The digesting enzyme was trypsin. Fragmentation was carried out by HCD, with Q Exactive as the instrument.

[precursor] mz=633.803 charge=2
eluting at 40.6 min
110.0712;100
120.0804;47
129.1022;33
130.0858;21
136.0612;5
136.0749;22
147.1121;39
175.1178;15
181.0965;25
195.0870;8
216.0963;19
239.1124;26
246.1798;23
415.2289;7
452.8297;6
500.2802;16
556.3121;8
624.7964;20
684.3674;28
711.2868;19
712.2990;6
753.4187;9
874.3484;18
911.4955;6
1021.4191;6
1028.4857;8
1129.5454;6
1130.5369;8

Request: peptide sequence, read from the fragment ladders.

Precursor (2+) at m/z 633.803: neutral mass 1265.591 Da.

Beginning at water plus a proton (19.018), read the y ions from the C-terminus:
y1 147.1121: +128.0943 = K
y2 246.1798: +99.0677 = V
y4 556.3121: +310.1323 = a gap that could be F + Y
y(n) 1028.4857: +472.1736 = an unread stretch
y(n) 1129.5454: +101.0597 = T
Interval from the last y ion to the full peptide (MH+): 137.05 = H

b ions: N-terminus first, starting mass one proton (1.007):
b2 239.1124: +238.1051 = a gap that could be H + T
b(n) 711.2868: +472.1744 = an unread stretch
b(n) 874.3484: +163.0616 = Y
b(n) 1021.4191: +147.0707 = F
What remains between the final b ion and the whole peptide (MH+, less water)? 227.17 = a gap that could be K + V

These steps get as far as HT<472.1744>YFVK, leaving the gaps open.

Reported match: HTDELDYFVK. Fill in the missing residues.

Gap 472.1744 -> DELD (472.181)
Total: 1265.593 Da calculated, 1265.591 Da from the precursor.

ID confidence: 99%
Peak labels: y1 147.11; y2 246.18; y4 556.31; y8 1028.49; y9 1129.55; b2 239.11; b6 711.29; b7 874.35; b8 1021.42; y1-H2O 129.10; y1-NH3 130.09; precursor-H2O++ 624.80; H immonium 110.07; F immonium 120.08; Y immonium 136.07